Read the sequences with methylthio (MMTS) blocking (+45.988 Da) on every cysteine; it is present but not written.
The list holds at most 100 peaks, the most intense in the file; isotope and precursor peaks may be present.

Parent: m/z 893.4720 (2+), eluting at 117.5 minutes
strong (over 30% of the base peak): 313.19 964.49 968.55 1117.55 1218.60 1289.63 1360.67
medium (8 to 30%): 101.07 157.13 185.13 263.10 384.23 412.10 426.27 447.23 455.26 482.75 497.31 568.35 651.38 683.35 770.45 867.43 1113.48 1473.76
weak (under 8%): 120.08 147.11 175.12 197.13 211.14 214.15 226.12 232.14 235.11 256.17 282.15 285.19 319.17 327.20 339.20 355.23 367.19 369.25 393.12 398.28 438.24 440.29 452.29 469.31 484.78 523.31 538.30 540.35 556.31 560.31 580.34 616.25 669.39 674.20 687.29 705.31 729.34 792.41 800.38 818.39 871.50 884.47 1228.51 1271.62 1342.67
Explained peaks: 175.12 [y1+ +R], 232.14 [y2+ +G], 447.23 [y4+ +QS], 560.31 [y5+ +I], 770.45 [y7+ +PL], 871.50 [y8+ +T], 968.55 [y9+ +P], 484.78 [y9++], 1117.55 [y10+ +C], 1218.60 [y11+ +T], 1289.63 [y12+ +A], 1360.67 [y13+ +A], 1473.76 [y14+ +I], 185.13 [b2+ +AI], 313.19 [b3+ +Q], 426.27 [b4+ +I], 497.31 [b5+ +A], 568.35 [b6+ +A], 669.39 [b7+ +T], 818.39 [b8+ +C], 1271.62 [y12-H2O+], 1342.67 [y13-H2O+], 792.41 [y15-H2O++], 651.38 [b7-H2O+], 800.38 [b8-H2O+], 157.13 [a2+], 285.19 [a3+], 398.28 [a4+], 469.31 [a5+], 540.35 [a6+], 884.47 [precursor-H2O++], 211.14 [internal-PL], 256.17 [internal-IAA], 355.23 [internal-IQI], 384.23 [internal-QIAA], 452.29 [internal-PLIQ], 101.07 [imm Q]
What it could be:
- AIQIAATCPTPLIQSGR | 99%
Chemical formula: C76H132N22O23S2 | Calculated monoisotopic mass: 1784.9277 Da | Cleavages seen: 13 of 16 | Protein: Venom allergen/ancylostoma secreted protein-like 1 isoform 3 (G4XWW5) | Location: 327-343 | Taxon: Heligmosomoides polygyrus | Precursor neutral mass: 1784.929 Da | Stretches of unproven order: A1-I2, P11-L12, Q14-S15

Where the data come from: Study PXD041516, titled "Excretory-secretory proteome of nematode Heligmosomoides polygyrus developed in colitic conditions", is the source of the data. The sample under study is from Heligmosomoides polygyrus bakeri. Recorded for this sample: material: excretory-secretory products; time: L4 stage (6 days post infection). Proteolysis was carried out with trypsin. Spectra from LTQ Orbitrap Elite.